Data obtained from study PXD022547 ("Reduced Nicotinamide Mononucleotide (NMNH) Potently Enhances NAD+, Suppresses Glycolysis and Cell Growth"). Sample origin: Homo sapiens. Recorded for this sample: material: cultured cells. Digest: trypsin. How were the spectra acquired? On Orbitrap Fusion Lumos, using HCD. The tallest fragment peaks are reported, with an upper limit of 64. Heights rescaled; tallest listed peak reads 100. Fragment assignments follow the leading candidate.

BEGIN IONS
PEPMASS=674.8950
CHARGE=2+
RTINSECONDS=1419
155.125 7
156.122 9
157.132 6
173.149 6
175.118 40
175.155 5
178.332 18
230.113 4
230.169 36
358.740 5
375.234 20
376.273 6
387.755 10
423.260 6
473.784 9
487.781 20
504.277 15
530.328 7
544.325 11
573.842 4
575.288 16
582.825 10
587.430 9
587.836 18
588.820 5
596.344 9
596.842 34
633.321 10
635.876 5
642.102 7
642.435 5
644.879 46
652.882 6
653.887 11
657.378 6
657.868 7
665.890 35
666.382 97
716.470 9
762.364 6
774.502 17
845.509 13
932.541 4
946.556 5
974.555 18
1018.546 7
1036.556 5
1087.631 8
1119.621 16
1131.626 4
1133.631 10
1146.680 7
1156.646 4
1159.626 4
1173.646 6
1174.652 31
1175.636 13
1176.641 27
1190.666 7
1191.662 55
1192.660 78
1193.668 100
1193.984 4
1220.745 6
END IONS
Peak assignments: 175.12: y1, 375.23: y3, 504.28: y4, 633.32: y5, 762.36: y6, 587.43: b1, 716.47: b2, 845.51: b3, 974.56: b4, 487.78: b4++, 1087.63: b5, 544.33: b5++, 1174.65: b6, 587.84: b6++, 1156.65: b6-H2O, 946.56: a4, 1146.68: a6, 665.89: parent-H2O++, 666.38: parent-NH3++, 230.17: tag ion
Candidate sequences:
- [+229.1629]-K[+229.1629]EEELSR | very strong
Modified residues: a TMT 6/10/11-plex tag on the N-terminus and a TMT 6/10/11-plex tag on K1; Molecular formula: C52[13C]8H103N13[15N]2O19; Theoretical neutral mass: 1347.7764 Da; Backbone bonds with an ion: 6 of 6; Neutral mass: 1347.775 Da